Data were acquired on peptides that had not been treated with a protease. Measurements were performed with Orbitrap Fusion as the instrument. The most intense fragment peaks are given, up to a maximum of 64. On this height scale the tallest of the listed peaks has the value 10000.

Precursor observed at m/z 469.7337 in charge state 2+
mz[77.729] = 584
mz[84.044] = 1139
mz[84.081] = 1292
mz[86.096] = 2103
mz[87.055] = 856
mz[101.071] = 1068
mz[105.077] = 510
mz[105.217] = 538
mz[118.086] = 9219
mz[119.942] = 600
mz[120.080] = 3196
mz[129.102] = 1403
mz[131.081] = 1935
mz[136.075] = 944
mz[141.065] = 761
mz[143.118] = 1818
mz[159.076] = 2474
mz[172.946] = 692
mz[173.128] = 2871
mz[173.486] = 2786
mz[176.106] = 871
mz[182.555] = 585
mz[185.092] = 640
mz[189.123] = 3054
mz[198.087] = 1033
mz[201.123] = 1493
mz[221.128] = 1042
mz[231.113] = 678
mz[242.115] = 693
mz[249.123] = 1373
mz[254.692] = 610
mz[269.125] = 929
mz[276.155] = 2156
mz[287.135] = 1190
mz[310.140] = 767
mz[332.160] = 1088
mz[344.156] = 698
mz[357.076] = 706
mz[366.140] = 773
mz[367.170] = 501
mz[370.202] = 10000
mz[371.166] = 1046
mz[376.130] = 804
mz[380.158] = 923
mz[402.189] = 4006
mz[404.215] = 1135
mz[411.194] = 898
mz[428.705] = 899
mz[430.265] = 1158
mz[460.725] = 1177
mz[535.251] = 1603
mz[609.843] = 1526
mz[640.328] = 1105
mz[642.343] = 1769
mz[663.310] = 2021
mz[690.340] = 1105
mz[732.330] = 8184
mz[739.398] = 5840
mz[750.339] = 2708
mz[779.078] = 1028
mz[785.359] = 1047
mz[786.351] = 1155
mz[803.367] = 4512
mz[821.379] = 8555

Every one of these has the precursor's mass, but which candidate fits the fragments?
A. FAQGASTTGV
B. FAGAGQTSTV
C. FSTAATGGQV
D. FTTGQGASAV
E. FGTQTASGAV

D, FTTGQGASAV. How many b and y ions match? 4 for A, 2 for B, 2 for C, 10 for D and 6 for E.

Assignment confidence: 99%
Explained peaks: 84.044 -> Q-NH3 immonium, 101.071 -> Q immonium, 118.086 -> y1, 120.080 -> F immonium, 131.081 -> int TG-CO, 141.065 -> int TG-H2O, 159.076 -> int TG, 189.123 -> y2, 221.128 -> a2, 231.113 -> b2-H2O, 249.123 -> b2, 269.125 -> int TGQ-H2O, 276.155 -> y3, 287.135 -> int TGQ, 332.160 -> b3-H2O, 344.156 -> int TGQG, 404.215 -> y5, 460.725 -> precursor-H2O++, 535.251 -> b5, 663.310 -> b7, 690.340 -> y8, 732.330 -> b8-H2O, 750.339 -> b8, 803.367 -> b9-H2O, 821.379 -> b9